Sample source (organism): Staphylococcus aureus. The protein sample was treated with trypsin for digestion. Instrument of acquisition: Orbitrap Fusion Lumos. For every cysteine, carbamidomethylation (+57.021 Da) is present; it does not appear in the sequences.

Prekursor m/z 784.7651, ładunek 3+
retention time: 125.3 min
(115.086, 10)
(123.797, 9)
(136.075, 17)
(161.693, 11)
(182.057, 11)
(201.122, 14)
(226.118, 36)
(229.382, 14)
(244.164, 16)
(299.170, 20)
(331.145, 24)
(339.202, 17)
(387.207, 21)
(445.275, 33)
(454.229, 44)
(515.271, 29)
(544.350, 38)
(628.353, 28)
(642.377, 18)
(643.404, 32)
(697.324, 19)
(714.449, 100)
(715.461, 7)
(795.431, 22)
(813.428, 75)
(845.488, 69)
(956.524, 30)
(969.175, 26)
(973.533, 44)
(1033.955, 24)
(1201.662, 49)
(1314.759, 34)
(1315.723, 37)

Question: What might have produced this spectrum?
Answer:
- LAMAQLGGAPQLDLQMAVVNALK (confident)

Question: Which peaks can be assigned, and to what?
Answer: int(PQ) (226.118), int(QLG) (299.170), int(MAQ) (331.145), int(PQL) (339.202), b4+ (387.207), y4+ (445.275), int(PQLD) (454.229), b5+ (515.271), y5+ (544.350), b6+ (628.353), y6+ (643.404), y7+ (714.449), b9-H2O+ (795.431), b9+ (813.428), y8+ (845.488), y9-NH3+ (956.524), y9+ (973.533), y11+ (1201.662), y12+ (1314.759)

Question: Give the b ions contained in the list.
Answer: b4, b5, b6 and b9.

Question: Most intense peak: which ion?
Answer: The peak at m/z 714.449 is assigned to y7+, which represents the last 7 residues (AVVNALK), charge 1+.

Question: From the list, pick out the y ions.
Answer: y4, y5, y6, y7, y8, y9, y11 and y12.